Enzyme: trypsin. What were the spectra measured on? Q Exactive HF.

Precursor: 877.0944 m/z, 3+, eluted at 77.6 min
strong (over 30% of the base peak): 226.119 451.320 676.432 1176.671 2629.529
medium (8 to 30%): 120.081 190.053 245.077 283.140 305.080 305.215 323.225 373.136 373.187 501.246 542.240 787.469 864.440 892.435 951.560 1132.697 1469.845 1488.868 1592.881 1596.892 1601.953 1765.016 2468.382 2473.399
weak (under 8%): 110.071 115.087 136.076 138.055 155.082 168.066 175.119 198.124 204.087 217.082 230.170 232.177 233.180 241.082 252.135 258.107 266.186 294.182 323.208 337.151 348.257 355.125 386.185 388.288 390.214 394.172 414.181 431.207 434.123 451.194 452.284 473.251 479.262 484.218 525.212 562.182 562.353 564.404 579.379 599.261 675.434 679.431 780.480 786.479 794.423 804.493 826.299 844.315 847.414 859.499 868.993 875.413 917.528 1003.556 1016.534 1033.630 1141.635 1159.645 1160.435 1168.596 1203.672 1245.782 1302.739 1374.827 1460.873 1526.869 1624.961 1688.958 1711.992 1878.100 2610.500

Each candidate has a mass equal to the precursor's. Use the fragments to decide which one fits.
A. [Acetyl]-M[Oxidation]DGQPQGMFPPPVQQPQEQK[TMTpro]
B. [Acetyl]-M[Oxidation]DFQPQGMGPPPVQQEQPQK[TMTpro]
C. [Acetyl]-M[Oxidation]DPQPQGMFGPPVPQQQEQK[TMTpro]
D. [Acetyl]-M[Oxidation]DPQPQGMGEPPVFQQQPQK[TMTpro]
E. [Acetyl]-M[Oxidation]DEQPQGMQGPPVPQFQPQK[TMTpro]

The peptide is [Acetyl]-M[Oxidation]DEQPQGMQGPPVPQFQPQK[TMTpro] (E). Compare the matched b and y ions: 4 for A, 6 for B, 4 for C, 6 for D and 14 for E.

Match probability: 99%
Assigned peaks: 451.320 y1+ +K[TMTpro]; 579.379 y2+ +Q; 676.432 y3+ +P; 804.493 y4+ +Q; 951.560 y5+ +F; 1176.671 y7+ +PQ; 1469.845 y10+ +PPV; 1526.869 y11+ +G; 190.053 b1+ +[Acetyl]-M[Oxidation]; 305.080 b2+ +D; 434.123 b3+ +E; 562.182 b4+ +Q; 844.315 b7+ +PQG; 1160.435 b10+ +MQG; 562.353 y2-NH3+; 786.479 y4-H2O+; 787.469 y4-NH3+; 1159.645 y7-NH3+; 241.082 b2-CH4SO+; 826.299 b7-H2O+; 252.135 internal GPP; 283.140 internal PQG; 294.182 internal PPV; 355.125 internal DEQ-H2O; 373.136 internal DEQ; 373.187 internal PQF; 414.181 internal PQGM; 501.246 internal PQFQ; 542.240 internal PQGMQ; 599.261 internal PQGMQG; 120.081 imm(F); 305.215 intact tag